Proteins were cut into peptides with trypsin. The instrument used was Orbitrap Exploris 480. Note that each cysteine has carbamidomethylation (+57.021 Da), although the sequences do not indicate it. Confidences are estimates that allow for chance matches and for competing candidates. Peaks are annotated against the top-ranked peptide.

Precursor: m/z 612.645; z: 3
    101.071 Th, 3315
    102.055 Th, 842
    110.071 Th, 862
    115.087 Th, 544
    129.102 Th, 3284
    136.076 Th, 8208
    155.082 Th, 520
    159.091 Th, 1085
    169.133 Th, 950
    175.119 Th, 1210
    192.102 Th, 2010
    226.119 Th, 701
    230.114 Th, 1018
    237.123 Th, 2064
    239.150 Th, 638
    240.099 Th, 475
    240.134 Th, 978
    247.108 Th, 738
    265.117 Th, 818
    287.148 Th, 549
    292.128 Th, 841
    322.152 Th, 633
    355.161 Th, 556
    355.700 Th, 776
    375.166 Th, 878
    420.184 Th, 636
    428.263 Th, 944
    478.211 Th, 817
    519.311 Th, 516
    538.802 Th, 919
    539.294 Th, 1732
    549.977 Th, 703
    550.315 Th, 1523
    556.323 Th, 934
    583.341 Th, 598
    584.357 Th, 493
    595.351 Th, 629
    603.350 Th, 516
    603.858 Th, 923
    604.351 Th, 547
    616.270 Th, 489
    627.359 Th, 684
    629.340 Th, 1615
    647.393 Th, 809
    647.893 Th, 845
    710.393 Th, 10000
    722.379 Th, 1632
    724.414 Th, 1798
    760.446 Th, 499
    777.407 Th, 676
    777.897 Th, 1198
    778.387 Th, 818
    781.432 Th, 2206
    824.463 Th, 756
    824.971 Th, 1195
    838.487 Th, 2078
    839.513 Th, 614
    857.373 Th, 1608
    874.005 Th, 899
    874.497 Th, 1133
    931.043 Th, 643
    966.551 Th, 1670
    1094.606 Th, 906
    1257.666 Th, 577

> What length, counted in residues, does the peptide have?
Residues: 15.

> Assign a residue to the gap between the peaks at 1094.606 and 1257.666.
The gap is 163.060, which matches tyrosine (Y), residue mass 163.063.

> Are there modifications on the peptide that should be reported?
None to report.

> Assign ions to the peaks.
y_1 +R (175.12) | y_4 +GPV (428.26) | y_5 +Q (556.32) | y_7 +PG (710.39) | y_7++ (355.70) | y_8 +K (838.49) | y_9 +Q (966.55) | y_10 +Q (1094.61) | y_11 +Y (1257.67) | y_11++ (629.34) | y_12++ +W (722.38) | b_2 +YT (265.12) | y_5-NH3 (539.29) | y_13-NH3++ (777.90) | b_2-H2O (247.11) | b_3-H2O (375.17) | a_2 (237.12) | int(PG) (155.08) | int(TQ) (230.11) | int(YQ) (292.13) | int(YQQ) (420.18) | int(QWY) (478.21) | Q immonium (101.07) | Y immonium (136.08) | W immonium (159.09)

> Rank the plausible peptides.
YTQWYQQKPGQGPVR (confidence 99%)

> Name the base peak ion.
You are looking at y_7 at m/z 710.393, which corresponds to the last 7 residues (PGQGPVR), charge 1+.

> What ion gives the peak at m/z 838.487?
m/z 838.487 is due to y_8, that is, the last 8 residues (KPGQGPVR), charge 1+.

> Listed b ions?
b2.